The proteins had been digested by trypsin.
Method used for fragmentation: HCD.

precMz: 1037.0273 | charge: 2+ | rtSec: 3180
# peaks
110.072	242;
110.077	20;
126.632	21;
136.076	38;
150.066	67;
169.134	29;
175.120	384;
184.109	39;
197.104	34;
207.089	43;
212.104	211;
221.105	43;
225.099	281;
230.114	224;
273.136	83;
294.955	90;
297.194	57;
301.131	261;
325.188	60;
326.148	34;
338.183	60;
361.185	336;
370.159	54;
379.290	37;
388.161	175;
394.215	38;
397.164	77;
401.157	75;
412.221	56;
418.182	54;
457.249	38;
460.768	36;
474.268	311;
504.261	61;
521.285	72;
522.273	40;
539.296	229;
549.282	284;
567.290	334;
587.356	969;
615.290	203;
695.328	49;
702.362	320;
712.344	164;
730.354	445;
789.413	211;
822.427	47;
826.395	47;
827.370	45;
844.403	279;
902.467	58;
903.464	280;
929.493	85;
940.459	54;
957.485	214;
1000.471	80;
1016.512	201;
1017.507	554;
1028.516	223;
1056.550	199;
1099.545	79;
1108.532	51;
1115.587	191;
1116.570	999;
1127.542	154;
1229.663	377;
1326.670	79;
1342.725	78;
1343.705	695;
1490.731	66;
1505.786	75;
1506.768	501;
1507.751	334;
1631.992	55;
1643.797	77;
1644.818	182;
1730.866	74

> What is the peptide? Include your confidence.
GATLSHYNIVNNSN(+0.98)ILGER
Confidence: 99%
Alternatives: none

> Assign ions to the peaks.
110.072 [imm H] | 136.076 [imm Y] | 175.120 [y1] | 197.104 [int(SH-CO)] | 207.089 [int(SH-H2O)] | 212.104 [b3-H2O] | 225.099 [int(SH)] | 230.114 [b3] | 273.136 [int(HY-CO)] | 301.131 [int(HY)] | 325.188 [b4-H2O] | 338.183 [int(LSH)] | 361.185 [y3] | 388.161 [int(SHY)] | 412.221 [b5-H2O] | 457.249 [y4-NH3] | 474.268 [y4] | 539.296 [a6] | 549.282 [b6-H2O] | 567.290 [b6] | 587.356 [y5] | 702.362 [a7] | 712.344 [b7-H2O] | 730.354 [b7] | 789.413 [y7] | 822.427 [y14++] | 826.395 [b8-H2O] | 827.370 [b8-NH3] | 844.403 [b8] | 903.464 [y8] | 929.493 [a9] | 940.459 [b9-NH3] | 957.485 [b9] | 1000.471 [y9-NH3] | 1017.507 [y9] | 1028.516 [parent-NH3++] | 1056.550 [b10] | 1099.545 [y10-NH3] | 1116.570 [y10] | 1229.663 [y11] | 1326.670 [y12-NH3] | 1343.705 [y12] | 1506.768 [y13] | 1643.797 [y14] | 1730.866 [y15]